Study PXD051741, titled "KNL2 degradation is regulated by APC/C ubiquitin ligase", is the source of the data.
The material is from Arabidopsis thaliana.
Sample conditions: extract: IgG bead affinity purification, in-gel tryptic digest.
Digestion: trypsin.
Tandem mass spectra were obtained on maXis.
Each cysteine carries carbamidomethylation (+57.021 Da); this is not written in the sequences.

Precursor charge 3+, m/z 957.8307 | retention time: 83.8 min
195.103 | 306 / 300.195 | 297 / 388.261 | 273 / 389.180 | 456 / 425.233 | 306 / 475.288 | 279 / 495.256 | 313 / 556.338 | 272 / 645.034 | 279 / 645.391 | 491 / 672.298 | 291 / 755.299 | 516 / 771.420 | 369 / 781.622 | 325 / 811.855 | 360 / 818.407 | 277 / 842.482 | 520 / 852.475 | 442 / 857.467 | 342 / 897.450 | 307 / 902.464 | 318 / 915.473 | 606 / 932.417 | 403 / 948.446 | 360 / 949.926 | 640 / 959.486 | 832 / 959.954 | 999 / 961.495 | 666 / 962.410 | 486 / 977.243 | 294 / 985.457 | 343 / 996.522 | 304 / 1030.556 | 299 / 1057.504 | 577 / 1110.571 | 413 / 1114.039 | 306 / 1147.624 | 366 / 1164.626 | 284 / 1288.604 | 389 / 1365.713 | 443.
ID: IMTGIWNVEENPLTSAEEVLAVSLQK - 0.60
Neutral mass: 2870.470 Da
Fragment matches: 388.26: y3; 475.29: y4; 645.39: y6; 915.47: b8; 556.34: y5-H2O; 897.45: b8-H2O